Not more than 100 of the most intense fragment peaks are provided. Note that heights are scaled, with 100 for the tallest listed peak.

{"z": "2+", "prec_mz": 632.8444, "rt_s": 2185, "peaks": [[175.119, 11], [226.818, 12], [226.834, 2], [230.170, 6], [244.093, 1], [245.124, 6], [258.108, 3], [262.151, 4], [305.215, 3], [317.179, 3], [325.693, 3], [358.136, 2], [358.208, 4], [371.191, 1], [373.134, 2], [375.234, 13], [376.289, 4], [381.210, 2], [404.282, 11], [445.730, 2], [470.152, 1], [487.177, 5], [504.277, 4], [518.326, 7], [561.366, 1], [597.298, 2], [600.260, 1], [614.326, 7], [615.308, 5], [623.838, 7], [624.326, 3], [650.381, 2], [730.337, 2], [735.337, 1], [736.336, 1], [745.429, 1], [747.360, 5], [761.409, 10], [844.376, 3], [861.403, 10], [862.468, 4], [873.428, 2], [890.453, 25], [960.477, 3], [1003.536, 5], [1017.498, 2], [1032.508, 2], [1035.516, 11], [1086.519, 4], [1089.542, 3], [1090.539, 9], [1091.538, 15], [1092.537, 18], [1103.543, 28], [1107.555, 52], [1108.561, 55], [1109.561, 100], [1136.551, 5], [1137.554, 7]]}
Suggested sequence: (+304.21)-VNDQEISR (99%)
Modifications: a TMTpro tag on the N-terminus | Calculated mass: 1263.6744 Da | Cleavages seen: 6 of 7 | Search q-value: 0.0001 | Residues the ladder does not order: D3-Q4
Fragment matches: [(175.119, "y1"), (245.124, "y2-17"), (262.151, "y2"), (305.215, "tag ion"), (358.136, "internal-NDQ"), (358.208, "y3-17"), (371.191, "internal-QEI"), (373.134, "internal-DQE"), (375.234, "y3"), (376.289, "a1"), (404.282, "b1"), (487.177, "internal-NDQE"), (504.277, "y4"), (518.326, "b2"), (614.326, "y5-18"), (615.308, "y5-17"), (623.838, "p-18(2+)"), (624.326, "p-17(2+)"), (730.337, "y6-17"), (747.360, "y6"), (761.409, "b4"), (844.376, "y7-17"), (861.403, "y7"), (873.428, "b5-17"), (890.453, "b5"), (1003.536, "b6")]

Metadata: Proteolytic enzyme: trypsin. Instrument: Orbitrap Fusion Lumos.